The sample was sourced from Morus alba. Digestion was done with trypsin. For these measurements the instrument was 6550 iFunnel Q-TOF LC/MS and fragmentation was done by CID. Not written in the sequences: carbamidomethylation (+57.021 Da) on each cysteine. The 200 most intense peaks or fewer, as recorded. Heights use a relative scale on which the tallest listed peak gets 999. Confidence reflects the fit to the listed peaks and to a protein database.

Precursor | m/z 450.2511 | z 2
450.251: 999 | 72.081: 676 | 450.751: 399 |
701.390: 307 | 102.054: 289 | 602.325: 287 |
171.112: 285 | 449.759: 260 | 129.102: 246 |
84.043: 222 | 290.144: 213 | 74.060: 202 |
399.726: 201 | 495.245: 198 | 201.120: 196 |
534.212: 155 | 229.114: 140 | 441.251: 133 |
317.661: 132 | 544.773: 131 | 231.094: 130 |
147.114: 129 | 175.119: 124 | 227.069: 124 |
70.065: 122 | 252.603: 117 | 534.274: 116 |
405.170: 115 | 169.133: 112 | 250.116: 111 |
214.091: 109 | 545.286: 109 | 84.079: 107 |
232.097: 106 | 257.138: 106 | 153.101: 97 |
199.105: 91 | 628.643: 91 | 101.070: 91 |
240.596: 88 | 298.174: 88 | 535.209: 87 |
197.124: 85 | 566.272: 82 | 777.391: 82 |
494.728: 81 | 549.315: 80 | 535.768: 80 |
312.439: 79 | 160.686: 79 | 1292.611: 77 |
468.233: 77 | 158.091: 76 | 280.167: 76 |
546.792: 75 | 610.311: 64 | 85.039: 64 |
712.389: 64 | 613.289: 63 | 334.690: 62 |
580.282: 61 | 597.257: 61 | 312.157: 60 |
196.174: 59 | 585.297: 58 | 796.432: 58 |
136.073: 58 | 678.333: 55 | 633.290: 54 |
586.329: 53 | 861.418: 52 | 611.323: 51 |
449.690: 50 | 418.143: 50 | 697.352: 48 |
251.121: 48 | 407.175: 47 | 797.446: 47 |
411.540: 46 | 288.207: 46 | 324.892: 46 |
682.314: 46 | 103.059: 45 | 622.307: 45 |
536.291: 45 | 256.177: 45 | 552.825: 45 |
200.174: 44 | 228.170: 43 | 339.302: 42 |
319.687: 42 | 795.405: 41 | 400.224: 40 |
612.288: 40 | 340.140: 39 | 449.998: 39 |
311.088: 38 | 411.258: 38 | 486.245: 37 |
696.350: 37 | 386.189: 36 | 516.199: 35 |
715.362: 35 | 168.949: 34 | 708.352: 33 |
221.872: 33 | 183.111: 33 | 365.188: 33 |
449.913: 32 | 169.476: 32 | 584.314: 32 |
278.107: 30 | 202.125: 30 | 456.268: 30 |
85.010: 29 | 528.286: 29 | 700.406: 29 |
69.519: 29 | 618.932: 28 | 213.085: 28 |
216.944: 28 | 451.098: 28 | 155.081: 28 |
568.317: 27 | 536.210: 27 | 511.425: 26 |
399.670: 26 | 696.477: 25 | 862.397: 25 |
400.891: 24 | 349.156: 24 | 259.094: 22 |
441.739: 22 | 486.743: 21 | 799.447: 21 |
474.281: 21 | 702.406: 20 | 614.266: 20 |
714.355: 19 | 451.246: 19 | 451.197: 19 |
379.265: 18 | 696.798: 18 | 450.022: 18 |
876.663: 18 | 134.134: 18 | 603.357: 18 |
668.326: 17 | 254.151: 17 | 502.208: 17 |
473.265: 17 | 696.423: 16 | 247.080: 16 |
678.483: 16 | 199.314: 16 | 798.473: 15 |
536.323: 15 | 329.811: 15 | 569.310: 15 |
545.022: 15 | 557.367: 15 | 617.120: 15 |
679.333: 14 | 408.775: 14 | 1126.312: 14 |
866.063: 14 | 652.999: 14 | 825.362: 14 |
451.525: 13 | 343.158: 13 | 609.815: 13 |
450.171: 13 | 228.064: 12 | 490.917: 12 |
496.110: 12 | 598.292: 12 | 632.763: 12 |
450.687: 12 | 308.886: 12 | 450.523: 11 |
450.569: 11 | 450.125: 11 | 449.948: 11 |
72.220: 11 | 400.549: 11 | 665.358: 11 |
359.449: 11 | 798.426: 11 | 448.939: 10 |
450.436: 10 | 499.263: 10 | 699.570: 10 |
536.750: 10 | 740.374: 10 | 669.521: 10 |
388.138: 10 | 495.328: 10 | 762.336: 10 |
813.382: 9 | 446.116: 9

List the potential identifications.
TPVENALR
Confidence: 95%

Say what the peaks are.
mz,ion
450.251,prec++
72.081,V immonium
701.390,y_6
102.054,E immonium
602.325,y_5
171.112,a_2
84.043,E-H2O immonium
74.060,a_1
399.726,y_7++
441.251,prec-H2O++
175.119,y_1
70.065,P immonium
199.105,b_2
298.174,b_3
158.091,y_1-NH3
280.167,b_3-H2O
585.297,y_5-NH3
288.207,y_2
103.059,E immonium isotope
400.224,y_7++ isotope
612.288,b_6
708.352,b_7-NH3
584.314,y_5-H2O
441.739,prec-NH3++
343.158,int VEN

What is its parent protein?
Stromal 70 kDa heat shock-related protein (L484_002330, W9R0D5, Morus notabilis), residues 378 to 385 (not unique: other genes encoding it, 1).

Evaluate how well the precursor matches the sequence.
Computed m/z 450.2509, giving +0.5 ppm error.

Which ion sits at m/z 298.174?
m/z 298.174 is identified as b_3, representing the first 3 residues (TPV), charge 1+.